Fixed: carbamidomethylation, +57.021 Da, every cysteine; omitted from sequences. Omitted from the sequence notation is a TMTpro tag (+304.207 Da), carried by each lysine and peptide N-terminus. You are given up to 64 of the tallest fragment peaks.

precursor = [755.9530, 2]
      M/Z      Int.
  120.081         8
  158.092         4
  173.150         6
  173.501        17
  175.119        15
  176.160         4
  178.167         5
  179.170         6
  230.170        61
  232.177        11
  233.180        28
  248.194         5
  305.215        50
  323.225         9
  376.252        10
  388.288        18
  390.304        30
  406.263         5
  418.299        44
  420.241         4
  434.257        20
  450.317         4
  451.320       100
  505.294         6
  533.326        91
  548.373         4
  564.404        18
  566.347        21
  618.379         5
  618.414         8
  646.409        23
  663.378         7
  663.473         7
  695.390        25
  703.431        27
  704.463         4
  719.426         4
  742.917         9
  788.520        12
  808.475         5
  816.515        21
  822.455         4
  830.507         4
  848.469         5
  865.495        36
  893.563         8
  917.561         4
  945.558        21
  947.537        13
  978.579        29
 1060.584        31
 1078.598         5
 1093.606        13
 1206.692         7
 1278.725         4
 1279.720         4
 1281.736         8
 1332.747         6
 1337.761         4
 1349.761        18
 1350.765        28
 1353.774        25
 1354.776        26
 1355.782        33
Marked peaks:
  305.215 whole tag
  390.304 a1
  418.299 b1
  451.320 y1
  533.326 b2
  566.347 y2
  618.414 a3
  646.409 b3
  695.390 y3
  703.431 b4
  788.520 a5
  808.475 y4
  816.515 b5
  848.469 y5-NH3
  865.495 y5
  917.561 a6
  945.558 b6
  978.579 y6
  1060.584 b7
  1093.606 y7
Matches: {"LDLGLEDK": 0.99}
Chemical formula: C55[13C]14H117N11[15N]4O21 | Theoretical neutral mass: 1509.8900 Da | Error: +1.0 ppm | Share of listed intensity explained: 54% | Backbone bonds with an ion: 7 of 7 | Organism: Rattus norvegicus | Residues the ladder does not order: none

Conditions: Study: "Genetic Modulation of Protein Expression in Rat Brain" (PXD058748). Species: Rattus norvegicus. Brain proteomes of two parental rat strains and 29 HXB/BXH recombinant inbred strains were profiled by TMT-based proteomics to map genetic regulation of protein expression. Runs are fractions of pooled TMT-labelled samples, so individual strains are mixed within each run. Conditions of this sample: material: whole brain. Protein cleavage by trypsin. The peptide ions were fragmented by HCD; the mass spectrometer was Orbitrap Fusion.